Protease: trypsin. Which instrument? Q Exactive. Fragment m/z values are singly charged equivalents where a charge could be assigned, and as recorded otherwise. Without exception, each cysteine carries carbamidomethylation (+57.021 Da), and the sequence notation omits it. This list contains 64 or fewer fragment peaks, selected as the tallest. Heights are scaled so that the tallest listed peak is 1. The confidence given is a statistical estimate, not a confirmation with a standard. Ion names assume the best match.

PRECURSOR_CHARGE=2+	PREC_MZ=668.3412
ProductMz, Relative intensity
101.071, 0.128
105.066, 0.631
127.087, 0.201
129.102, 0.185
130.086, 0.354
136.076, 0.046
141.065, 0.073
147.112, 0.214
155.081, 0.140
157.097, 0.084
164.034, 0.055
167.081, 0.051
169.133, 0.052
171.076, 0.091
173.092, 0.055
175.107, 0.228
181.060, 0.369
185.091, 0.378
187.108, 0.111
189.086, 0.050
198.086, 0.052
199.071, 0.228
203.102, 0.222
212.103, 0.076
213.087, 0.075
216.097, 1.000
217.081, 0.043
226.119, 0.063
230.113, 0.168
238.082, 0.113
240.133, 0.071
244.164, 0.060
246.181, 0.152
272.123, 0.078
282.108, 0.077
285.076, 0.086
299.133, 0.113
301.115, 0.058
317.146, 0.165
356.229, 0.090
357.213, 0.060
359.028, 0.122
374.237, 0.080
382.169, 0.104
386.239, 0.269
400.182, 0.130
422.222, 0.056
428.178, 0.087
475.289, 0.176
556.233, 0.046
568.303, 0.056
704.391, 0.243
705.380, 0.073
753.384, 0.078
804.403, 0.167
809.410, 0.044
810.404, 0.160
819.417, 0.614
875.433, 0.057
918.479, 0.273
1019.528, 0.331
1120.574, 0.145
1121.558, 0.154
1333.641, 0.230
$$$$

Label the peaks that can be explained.
147.112 [y1]; 246.181 [y2]; 374.237 [y3]; 475.289 [y4]; 704.391 [y6]; 819.417 [y7]; 918.479 [y8]; 1019.528 [y9]; 1120.574 [y10]; 216.097 [b2]; 317.146 [b3]; 129.102 [y1-H2O]; 130.086 [y1-NH3]; 356.229 [y3-H2O]; 357.213 [y3-NH3]; 198.086 [b2-H2O]; 199.071 [b2-NH3]; 299.133 [b3-H2O]; 400.182 [b4-H2O]; 175.107 [internal TT-CO]; 185.091 [internal TT-H2O]; 189.086 [internal DT-CO]; 203.102 [internal TT]; 212.103 [internal QT-H2O]; 217.081 [internal DT]; 230.113 [internal QT]; 101.071 [immonium Q]

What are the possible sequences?
SQTTVDTQTQVK [near certain]

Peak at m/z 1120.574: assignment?
For m/z 1120.574, the assignment is y10: the last 10 residues (TTVDTQTQVK), charge 1+.

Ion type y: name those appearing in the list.
y1, y2, y3, y4, y6, y7, y8, y9 and y10.

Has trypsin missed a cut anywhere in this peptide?
No missed sites.